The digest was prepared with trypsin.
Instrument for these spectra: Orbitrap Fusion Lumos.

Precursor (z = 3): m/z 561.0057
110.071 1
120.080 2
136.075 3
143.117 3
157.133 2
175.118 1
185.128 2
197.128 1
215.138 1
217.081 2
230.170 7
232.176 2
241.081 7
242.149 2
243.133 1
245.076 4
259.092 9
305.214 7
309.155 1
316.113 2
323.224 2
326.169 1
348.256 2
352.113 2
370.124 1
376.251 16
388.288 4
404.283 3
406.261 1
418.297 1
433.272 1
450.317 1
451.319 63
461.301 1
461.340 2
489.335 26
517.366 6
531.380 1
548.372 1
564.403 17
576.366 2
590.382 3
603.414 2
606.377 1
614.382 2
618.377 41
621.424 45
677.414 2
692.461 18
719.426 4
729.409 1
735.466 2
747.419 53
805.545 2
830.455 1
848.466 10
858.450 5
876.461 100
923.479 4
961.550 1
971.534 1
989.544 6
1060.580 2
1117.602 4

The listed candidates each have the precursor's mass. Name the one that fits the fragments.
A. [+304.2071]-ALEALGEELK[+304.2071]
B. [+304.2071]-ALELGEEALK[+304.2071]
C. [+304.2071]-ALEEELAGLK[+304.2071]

Pick C, [+304.2071]-ALEEELAGLK[+304.2071]. Count of matched b and y ions: 6 for A, 6 for B and 13 for C.

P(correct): 99%
Assigned peaks: 876.461 -> b5, 451.319 -> y1, 747.419 -> b4, 621.424 -> y3, 618.377 -> b3, 489.335 -> b2, 692.461 -> y4, 564.403 -> y2, 376.251 -> b1, 848.466 -> a5, 259.092 -> int. EE, 241.081 -> int. EE-H2O, 305.214 -> tag ion, 989.544 -> b6, 858.450 -> b5-H2O, 719.426 -> a4, 1117.602 -> b8, 590.382 -> a3, 1060.580 -> b7, 242.149 -> int. LAG, 185.128 -> int. LA, 461.340 -> a2, 603.414 -> y3-H2O, 348.256 -> a1, 805.545 -> y5, 157.133 -> int. LA-CO, 961.550 -> a6, 729.409 -> b4-H2O, 243.133 -> int. LE, 215.138 -> int. LE-CO, 971.534 -> b6-H2O